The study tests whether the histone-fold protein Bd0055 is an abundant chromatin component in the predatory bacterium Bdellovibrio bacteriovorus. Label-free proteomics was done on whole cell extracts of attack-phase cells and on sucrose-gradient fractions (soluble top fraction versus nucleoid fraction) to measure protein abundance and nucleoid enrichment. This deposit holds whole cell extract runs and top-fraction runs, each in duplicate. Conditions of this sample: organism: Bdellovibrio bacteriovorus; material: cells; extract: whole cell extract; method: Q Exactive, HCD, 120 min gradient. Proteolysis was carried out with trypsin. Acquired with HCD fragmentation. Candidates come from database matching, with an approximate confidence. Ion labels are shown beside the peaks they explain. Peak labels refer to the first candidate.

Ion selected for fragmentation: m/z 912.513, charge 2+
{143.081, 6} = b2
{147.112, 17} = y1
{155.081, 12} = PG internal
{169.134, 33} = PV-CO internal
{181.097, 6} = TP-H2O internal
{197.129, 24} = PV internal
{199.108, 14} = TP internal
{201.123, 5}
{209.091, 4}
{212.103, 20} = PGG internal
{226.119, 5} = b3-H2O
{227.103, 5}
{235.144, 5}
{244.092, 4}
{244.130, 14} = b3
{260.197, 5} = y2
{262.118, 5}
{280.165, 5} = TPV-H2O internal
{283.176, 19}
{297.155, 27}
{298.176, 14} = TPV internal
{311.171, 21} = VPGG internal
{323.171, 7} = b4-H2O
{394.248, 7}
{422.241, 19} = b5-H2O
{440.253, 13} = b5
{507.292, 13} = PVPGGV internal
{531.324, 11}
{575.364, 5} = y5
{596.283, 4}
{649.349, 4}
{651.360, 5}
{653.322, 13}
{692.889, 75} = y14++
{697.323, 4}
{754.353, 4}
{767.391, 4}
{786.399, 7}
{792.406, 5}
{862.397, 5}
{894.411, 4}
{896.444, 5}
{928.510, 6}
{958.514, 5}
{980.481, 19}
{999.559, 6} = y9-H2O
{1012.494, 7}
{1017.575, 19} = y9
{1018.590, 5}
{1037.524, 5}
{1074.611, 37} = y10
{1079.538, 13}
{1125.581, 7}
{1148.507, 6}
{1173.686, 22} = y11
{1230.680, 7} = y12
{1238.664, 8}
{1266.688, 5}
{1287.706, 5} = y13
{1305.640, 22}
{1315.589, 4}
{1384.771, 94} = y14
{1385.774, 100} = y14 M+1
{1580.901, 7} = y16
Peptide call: AATPVPGGVGPMTIAMLLK
Assignment confidence: very strong
Runners-up: none in contention
PTMs: none | Formula: C82H142N20O22S2 | Monoisotopic mass: 1823.0049 Da | From protein: Bifunctional protein FolD (folD, Q6MI74) | Measured neutral mass: 1823.011 Da